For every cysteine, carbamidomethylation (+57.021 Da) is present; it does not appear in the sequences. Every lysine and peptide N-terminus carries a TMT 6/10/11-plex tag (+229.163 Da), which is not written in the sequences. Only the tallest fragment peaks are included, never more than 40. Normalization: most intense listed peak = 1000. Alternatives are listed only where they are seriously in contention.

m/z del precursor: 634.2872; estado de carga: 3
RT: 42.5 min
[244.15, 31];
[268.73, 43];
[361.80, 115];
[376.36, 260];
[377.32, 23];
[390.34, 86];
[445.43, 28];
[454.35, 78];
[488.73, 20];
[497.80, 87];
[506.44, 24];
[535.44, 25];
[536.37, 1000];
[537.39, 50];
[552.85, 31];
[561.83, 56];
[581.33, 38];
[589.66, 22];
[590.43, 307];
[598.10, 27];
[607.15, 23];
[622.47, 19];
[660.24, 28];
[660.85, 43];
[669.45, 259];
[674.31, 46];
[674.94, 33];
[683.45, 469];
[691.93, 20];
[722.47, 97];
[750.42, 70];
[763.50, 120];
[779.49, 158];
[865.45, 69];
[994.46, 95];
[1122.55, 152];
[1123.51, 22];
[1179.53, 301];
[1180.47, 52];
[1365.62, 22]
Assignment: M[+15.9949]EDEDEQGWCK
Reliability: 99%
Could also be: nothing close
Precursor error: +0.7 ppm | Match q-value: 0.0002 | Protein: Protein kinase C and casein kinase substrate in neurons protein 2 (PACSIN2, Q9UNF0) | Protein positions: 456-466 | Organism: Homo sapiens
Assigned peaks: y2++ (268.73), y3++ (361.80), y1 (376.36), b1 (377.32), y4++ (390.34), y5-H2O++ (445.43), y5++ (454.35), b6++ (497.80), b2 (506.44), y2 (536.37), y2 M+1 (537.39), b7-H2O++ (552.85), b7++ (561.83), b8-H2O++ (581.33), b8++ (590.43), b9-H2O++ (674.31), b9++ (683.45), y3 (722.47), b4 (750.42), y4 (779.49), b5 (865.45), b6 (994.46), b7 (1122.55), b7 M+1 (1123.51), b8 (1179.53), b8 M+1 (1180.47), b9 (1365.62)

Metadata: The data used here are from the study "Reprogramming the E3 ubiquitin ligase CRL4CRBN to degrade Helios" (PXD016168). organism=Homo sapiens. The enzyme used for digestion was trypsin. Mass spectrometer Orbitrap Fusion Lumos, fragmentation CID. Fragment tolerance: 0.5 m/z.